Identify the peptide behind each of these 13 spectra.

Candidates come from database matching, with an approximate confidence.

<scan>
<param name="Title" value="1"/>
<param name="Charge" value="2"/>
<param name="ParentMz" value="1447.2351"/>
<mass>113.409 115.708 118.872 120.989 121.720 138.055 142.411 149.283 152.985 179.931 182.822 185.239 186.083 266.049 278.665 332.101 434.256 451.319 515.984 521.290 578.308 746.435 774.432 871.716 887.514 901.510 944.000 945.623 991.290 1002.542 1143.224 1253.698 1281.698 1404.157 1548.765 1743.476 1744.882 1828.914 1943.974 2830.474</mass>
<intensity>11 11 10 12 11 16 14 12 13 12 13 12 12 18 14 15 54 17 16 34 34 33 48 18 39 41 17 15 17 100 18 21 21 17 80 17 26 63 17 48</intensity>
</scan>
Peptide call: [TMTpro]-ESGPVLDM[Oxidation]PVPSSFNDITQEAALR (high, 90%)
Calculated mass: 2892.4500 Da
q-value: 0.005
Species: Mus musculus
Precursor neutral mass: 2892.456 Da
Peak assignments: 434.26 = b1, 521.29 = b2, 578.31 = b3, 746.44 = a5, 774.43 = b5, 887.51 = b6, 901.51 = y8, 1002.54 = b7, 1281.70 = b10-CH4SO, 1548.77 = y14, 1744.88 = y16

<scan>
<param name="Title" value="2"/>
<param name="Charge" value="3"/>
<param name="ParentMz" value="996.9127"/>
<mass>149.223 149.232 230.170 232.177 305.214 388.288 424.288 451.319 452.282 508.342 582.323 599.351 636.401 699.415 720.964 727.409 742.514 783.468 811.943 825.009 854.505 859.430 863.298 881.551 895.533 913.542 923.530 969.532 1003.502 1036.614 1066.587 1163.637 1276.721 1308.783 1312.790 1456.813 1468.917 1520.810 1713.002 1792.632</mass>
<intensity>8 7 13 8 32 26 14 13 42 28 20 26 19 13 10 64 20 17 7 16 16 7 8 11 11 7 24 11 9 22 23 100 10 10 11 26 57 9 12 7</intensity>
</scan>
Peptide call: [TMTpro]-FFQPVLK[TMTpro]PM[Oxidation]LPPDAFQGK[TMTpro] (very high, 99%)
Calculated mass: 2987.7128 Da
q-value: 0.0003
Species: Mus musculus
Precursor neutral mass: 2987.716 Da
Peak assignments: 305.21 = cleaved tag, 424.29 = a1, 451.32 = y1, 452.28 = b1, 508.34 = y2, 582.32 = y8++, 599.35 = b2, 636.40 = y3, 699.42 = a3, 727.41 = b3, 742.51 = internal PVLK[TMTpro], 783.47 = y4, 854.51 = y5, 895.53 = a5, 913.54 = b10++, 923.53 = b5, 969.53 = y6, 1036.61 = b6, 1066.59 = y7, 1163.64 = y8, 1276.72 = y9, 1456.81 = y11-CH4SO, 1468.92 = b7, 1520.81 = y11, 1713.00 = b9

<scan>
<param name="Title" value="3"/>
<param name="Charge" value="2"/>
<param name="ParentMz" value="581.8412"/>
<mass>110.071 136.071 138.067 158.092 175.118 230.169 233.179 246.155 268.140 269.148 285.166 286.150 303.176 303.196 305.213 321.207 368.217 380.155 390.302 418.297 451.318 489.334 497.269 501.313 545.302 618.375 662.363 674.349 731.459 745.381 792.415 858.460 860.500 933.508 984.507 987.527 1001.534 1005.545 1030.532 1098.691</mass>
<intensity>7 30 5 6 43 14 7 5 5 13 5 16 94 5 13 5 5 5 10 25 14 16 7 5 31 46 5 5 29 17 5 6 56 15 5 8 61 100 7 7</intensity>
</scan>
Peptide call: [TMTpro]-LAELEQR (very high, 98%)
Calculated mass: 1161.6678 Da
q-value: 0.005
Species: Mus musculus
Precursor neutral mass: 1161.668 Da
Peak assignments: 158.09 = y1-NH3, 175.12 = y1, 285.17 = y2-H2O, 286.15 = y2-NH3, 303.18 = y2, 305.21 = cleaved tag, 390.30 = a1, 418.30 = b1, 489.33 = b2, 545.30 = y4, 618.38 = b3, 674.35 = y5, 731.46 = b4, 745.38 = y6, 860.50 = b5

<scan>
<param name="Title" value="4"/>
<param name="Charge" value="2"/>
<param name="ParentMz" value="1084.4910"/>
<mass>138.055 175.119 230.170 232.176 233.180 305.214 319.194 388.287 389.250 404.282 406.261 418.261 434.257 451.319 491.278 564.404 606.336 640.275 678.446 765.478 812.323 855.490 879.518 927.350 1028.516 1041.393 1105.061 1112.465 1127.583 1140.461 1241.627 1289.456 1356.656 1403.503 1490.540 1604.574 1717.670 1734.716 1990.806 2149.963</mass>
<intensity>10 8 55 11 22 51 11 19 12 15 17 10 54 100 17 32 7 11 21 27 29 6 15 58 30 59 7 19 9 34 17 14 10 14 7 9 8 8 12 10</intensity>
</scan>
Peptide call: [+304.2071]-EGC[+45.9877]GDDNVC[+45.9877]NSNLK[+304.2071] (high, 90%)
Precursor neutral mass: 2166.967 Da
Peak assignments: 305.21 = cleaved tag, 406.26 = a1, 434.26 = b1, 451.32 = y1, 491.28 = b2, 564.40 = y2, 640.28 = b3, 678.45 = y3, 765.48 = y4, 812.32 = b5, 879.52 = y5, 927.35 = b6, 1028.52 = y6, 1041.39 = b7, 1112.47 = a8, 1127.58 = y7, 1140.46 = b8, 1241.63 = y8, 1289.46 = b9, 1356.66 = y9, 1403.50 = b10, 1490.54 = b11, 1604.57 = b12, 1717.67 = b13, 1734.72 = y13

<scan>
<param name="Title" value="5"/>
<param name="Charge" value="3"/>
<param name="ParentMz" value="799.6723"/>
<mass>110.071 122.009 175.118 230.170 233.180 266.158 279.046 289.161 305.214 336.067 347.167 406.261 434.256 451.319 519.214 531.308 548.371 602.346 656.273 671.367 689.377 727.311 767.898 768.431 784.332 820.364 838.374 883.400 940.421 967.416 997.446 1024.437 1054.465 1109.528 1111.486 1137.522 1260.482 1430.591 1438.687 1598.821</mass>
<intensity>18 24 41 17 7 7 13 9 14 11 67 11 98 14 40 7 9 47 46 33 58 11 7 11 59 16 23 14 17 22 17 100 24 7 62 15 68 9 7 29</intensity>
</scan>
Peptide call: [+304.2071]-EPASC[+45.9877]EGLC[+45.9877]GGGGVGAHGDGDR (high, 90%)
Species: Mus musculus
Precursor neutral mass: 2395.995 Da
Peak assignments: 110.07 = imm H, 175.12 = y1, 279.05 = internal C[+45.9877]E, 305.21 = cleaved tag, 336.07 = internal C[+45.9877]EG, 347.17 = y3, 406.26 = a1, 434.26 = b1, 519.21 = y5, 531.31 = b2, 602.35 = b3, 656.27 = y6, 671.37 = b4-H2O, 689.38 = b4, 727.31 = y7, 784.33 = y8, 820.36 = b5-H2O, 838.37 = b5, 883.40 = y9, 940.42 = y10, 967.42 = b6, 997.45 = y11, 1024.44 = b7, 1054.47 = y12, 1109.53 = a8, 1111.49 = y13, 1137.52 = b8, 1260.48 = y14, 1430.59 = y16

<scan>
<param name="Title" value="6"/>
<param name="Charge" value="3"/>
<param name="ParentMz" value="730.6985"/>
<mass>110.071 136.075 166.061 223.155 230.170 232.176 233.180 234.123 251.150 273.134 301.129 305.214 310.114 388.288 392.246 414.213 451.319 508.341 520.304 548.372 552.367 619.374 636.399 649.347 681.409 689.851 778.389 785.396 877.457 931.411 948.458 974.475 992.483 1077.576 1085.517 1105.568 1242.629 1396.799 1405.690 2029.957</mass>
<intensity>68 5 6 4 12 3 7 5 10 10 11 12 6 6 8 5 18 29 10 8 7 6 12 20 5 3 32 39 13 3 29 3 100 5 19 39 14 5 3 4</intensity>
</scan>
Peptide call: [+304.2071]-SQEEVDIHYC[+45.9877]QGK[+304.2071] (high, 90%)
Species: Mus musculus
Precursor neutral mass: 2189.074 Da
Peak assignments: 110.07 = imm H, 136.08 = imm Y, 223.16 = internal IH-CO, 251.15 = internal IH, 273.13 = internal HY-CO, 301.13 = internal HY, 305.21 = cleaved tag, 392.25 = b1, 414.21 = internal IHY, 451.32 = y1, 508.34 = y2, 520.30 = b2, 619.37 = y3-NH3, 636.40 = y3, 649.35 = b3, 778.39 = b4, 785.40 = y4, 877.46 = b5, 948.46 = y5, 974.48 = b6-H2O, 992.48 = b6, 1077.58 = a7, 1085.52 = y6, 1105.57 = b7, 1242.63 = b8, 1405.69 = b9

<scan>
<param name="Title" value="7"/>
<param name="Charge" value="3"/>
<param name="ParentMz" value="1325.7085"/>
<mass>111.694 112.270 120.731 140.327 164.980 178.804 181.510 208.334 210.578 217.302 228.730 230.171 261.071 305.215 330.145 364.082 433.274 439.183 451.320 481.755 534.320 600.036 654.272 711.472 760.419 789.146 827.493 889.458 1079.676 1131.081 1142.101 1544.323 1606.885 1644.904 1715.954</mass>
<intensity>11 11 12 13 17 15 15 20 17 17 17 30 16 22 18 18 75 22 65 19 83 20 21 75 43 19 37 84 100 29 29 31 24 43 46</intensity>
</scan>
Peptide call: [TMTpro]-QTPEEPPK[TMTpro]EAPPEDQSPTAEEPTGIFLK[TMTpro] (high, 90%)
Calculated mass: 3974.0982 Da
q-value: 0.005
Species: Mus musculus
Precursor neutral mass: 3974.104 Da
Peak assignments: 305.22 = cleaved tag, 433.27 = b1, 439.18 = internal PPED, 451.32 = y1, 534.32 = b2, 654.27 = internal PPEDQS, 711.47 = y3, 760.42 = b4, 827.49 = internal PPK[TMTpro]EA, 889.46 = b5, 1079.68 = y7, 1606.89 = y12, 1644.90 = b9, 1715.95 = b10

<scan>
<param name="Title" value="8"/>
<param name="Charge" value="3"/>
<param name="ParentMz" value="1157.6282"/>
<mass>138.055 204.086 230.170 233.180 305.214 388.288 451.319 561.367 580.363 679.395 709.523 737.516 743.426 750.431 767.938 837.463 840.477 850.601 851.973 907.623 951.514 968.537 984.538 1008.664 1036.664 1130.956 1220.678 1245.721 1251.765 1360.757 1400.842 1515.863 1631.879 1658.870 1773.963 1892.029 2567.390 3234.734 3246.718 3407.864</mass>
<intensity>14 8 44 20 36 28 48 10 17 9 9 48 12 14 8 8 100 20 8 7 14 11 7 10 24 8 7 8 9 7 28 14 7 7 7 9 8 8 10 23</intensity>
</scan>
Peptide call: [TMTpro]-K[TMTpro]LGEM[Oxidation]WNNTAADDK[TMTpro]QPYEK[TMTpro] (very high, 98%)
Calculated mass: 3469.8658 Da
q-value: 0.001
Species: Mus musculus
Precursor neutral mass: 3469.863 Da
Peak assignments: 305.21 = cleaved tag, 451.32 = y1, 561.37 = internal K[TMTpro]Q, 580.36 = y2, 709.52 = a1, 737.52 = b1, 743.43 = y3, 840.48 = y4, 850.60 = b2, 907.62 = b3, 951.51 = y5-NH3, 968.54 = y5, 1008.66 = a4, 1036.66 = b4, 1400.84 = y6, 1515.86 = y7, 2567.39 = b15-CH4SO

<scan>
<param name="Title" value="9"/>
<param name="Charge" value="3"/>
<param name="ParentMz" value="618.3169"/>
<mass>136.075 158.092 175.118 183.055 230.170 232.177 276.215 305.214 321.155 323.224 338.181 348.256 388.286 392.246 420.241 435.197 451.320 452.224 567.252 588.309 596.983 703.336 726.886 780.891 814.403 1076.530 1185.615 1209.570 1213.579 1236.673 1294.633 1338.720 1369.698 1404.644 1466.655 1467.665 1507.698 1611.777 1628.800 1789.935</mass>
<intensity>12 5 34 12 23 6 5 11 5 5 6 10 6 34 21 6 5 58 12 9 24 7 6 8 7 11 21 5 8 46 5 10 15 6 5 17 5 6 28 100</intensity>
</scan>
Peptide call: [TMTpro]-DM[Oxidation]TGK[TMTpro]EDNYR (very high, 99%)
Calculated mass: 1851.9282 Da
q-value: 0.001
Species: Mus musculus
Precursor neutral mass: 1851.929 Da
Peak assignments: 136.08 = imm Y, 158.09 = y1-NH3, 175.12 = y1, 305.21 = cleaved tag, 321.16 = y2-NH3, 338.18 = y2, 392.25 = a1, 420.24 = b1, 435.20 = y3-NH3, 452.22 = y3, 567.25 = y4, 596.98 = p-CH4SO+++, 1185.62 = y7, 1369.70 = y9-CH4SO

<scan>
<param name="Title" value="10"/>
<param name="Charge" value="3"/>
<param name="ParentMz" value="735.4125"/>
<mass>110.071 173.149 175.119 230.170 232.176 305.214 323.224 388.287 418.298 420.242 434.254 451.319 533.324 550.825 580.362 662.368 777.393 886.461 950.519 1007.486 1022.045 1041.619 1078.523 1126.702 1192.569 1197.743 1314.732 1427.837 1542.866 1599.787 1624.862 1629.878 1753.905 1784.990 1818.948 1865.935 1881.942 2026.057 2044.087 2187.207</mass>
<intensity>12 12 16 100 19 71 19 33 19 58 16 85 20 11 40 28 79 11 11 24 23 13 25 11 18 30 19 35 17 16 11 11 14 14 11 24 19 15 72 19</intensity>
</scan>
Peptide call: [TMTpro]-DLEDTEANK[TMTpro]EK[TMTpro] (very high, 99%)
Calculated mass: 2203.2154 Da
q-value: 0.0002
Species: Mus musculus
Precursor neutral mass: 2203.216 Da
Peak assignments: 305.21 = cleaved tag, 420.24 = b1, 451.32 = y1, 533.32 = b2, 580.36 = y2, 662.37 = b3, 777.39 = b4, 1007.49 = b6, 1078.52 = b7, 1126.70 = y4, 1192.57 = b8, 1197.74 = y5, 1427.84 = y7, 1542.87 = y8, 1624.86 = b9, 1753.91 = b10, 1784.99 = y10

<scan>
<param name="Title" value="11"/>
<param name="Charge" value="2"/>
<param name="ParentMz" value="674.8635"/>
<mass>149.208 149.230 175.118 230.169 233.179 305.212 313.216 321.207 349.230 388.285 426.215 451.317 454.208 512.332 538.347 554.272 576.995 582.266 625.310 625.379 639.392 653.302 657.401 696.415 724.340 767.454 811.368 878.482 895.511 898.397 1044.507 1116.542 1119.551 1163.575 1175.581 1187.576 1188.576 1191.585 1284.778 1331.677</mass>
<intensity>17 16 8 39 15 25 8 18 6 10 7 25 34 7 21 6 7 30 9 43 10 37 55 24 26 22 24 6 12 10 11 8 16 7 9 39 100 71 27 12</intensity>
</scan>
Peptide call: [+304.2071]-C[+45.9877]QAASSK[+304.2071] (high, 90%)
Species: Mus musculus
Precursor neutral mass: 1347.712 Da
Peak assignments: 305.21 = cleaved tag, 426.22 = a1, 451.32 = y1, 454.21 = b1, 538.35 = y2, 554.27 = a2, 582.27 = b2, 625.31 = a3, 625.38 = y3, 653.30 = b3, 696.42 = y4, 724.34 = b4, 767.45 = y5, 811.37 = b5, 878.48 = y6-NH3, 895.51 = y6, 898.40 = b6

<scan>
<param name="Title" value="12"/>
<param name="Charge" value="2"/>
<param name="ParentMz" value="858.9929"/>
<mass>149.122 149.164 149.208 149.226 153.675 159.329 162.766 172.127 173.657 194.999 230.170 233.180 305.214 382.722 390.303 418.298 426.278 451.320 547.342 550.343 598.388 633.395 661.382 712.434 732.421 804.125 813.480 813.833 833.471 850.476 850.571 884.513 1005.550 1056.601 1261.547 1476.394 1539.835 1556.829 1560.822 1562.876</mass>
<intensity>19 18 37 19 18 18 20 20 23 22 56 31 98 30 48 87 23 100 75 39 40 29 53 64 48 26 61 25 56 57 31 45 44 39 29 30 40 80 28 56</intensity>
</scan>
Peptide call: [TMTpro]-LENATATNFK[TMTpro] (very high, 99%)
Calculated mass: 1715.9703 Da
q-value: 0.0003
Species: Mus musculus
Precursor neutral mass: 1715.971 Da
Peak assignments: 305.21 = cleaved tag, 390.30 = a1, 418.30 = b1, 451.32 = y1, 547.34 = b2, 598.39 = y2, 633.40 = a3, 661.38 = b3, 712.43 = y3, 732.42 = b4, 813.48 = y4, 833.47 = b5, 850.48 = p-NH3++, 884.51 = y5, 1005.55 = b7, 1056.60 = y7

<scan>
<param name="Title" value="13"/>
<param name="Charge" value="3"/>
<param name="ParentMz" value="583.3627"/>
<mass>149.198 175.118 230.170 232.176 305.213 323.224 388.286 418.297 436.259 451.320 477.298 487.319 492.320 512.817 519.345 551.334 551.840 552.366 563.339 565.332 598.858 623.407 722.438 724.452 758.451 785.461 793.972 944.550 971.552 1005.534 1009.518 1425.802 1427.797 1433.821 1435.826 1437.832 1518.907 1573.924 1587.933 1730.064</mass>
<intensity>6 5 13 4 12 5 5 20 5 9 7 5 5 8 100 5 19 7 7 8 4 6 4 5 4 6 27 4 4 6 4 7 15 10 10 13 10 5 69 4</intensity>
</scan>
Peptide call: [TMTpro]-SK[TMTpro]EATATK[TMTpro] (high, 90%)
Calculated mass: 1747.0661 Da
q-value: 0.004
Species: Mus musculus
Precursor neutral mass: 1747.066 Da
Peak assignments: 305.21 = cleaved tag, 451.32 = y1, 477.30 = b3++, 512.82 = b4++, 552.37 = y2, 563.34 = b5++, 598.86 = b6++, 623.41 = y3, 724.45 = y4

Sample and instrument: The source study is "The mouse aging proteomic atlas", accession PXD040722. The origin of the sample is Mus musculus. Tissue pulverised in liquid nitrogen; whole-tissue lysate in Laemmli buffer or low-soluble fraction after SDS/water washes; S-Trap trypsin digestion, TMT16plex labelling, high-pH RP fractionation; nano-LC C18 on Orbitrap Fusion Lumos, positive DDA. enzyme=trypsin. Acquisition instrument: Orbitrap Fusion Lumos.